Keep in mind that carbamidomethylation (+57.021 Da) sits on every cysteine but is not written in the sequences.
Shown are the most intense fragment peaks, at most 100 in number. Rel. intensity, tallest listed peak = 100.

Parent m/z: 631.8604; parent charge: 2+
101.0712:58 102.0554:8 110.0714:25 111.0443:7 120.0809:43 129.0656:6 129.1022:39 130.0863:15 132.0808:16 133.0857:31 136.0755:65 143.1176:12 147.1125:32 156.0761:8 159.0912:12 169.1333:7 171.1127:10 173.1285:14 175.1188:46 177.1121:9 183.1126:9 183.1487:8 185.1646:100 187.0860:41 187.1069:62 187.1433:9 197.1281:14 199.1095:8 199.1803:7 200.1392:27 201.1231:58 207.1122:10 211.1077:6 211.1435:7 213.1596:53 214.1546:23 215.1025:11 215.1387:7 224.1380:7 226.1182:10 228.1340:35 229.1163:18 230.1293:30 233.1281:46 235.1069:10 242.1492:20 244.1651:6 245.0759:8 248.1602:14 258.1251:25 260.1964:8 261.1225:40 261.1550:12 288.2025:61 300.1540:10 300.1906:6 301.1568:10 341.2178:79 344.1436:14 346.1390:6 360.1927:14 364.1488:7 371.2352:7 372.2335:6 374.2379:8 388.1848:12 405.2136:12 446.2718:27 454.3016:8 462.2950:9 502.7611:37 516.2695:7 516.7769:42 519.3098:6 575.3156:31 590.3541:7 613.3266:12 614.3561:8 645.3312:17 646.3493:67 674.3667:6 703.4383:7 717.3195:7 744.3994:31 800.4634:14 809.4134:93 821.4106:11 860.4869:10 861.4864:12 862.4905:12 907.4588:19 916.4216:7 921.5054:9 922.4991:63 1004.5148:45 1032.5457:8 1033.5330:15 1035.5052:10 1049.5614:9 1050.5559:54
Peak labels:
y1 +R 175.1188
y2 +L 288.2025
y4 +SA 446.2718
y5 +E 575.3156
y6 +A 646.3493
y7 +Y 809.4134
y7++ 405.2136
y8 +L 922.4991
y9 +Q 1050.5559
b2 +IV 213.1596
b3 +Q 341.2178
b4 +L 454.3016
y9-H2O 1032.5457
y9-NH3 1033.5330
y9-H2O++ 516.7769
a2 185.1646
internal-YAE-H2O 346.1390
internal-YAE 364.1488
Imm-Q 101.0712
Imm-E 102.0554
Imm-Y 136.0755
Rank 1: IVQLYAESALR (0.99)
Chemical formula: C57H95N15O17
Precursor error: +2.5 ppm
Intensity explained: 41%
Cleavages seen: 8 of 10
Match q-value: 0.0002
Observed mass: 1261.706 Da

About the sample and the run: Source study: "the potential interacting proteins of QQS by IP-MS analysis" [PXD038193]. The biological source of the sample is Arabidopsis thaliana. Conditions of this sample: material: anthers; time: flower stage 12-15; genotype: wild type; extract: anti-FLAG immunoprecipitation. Digestion protease: trypsin. Which instrument and fragmentation? LTQ and HCD.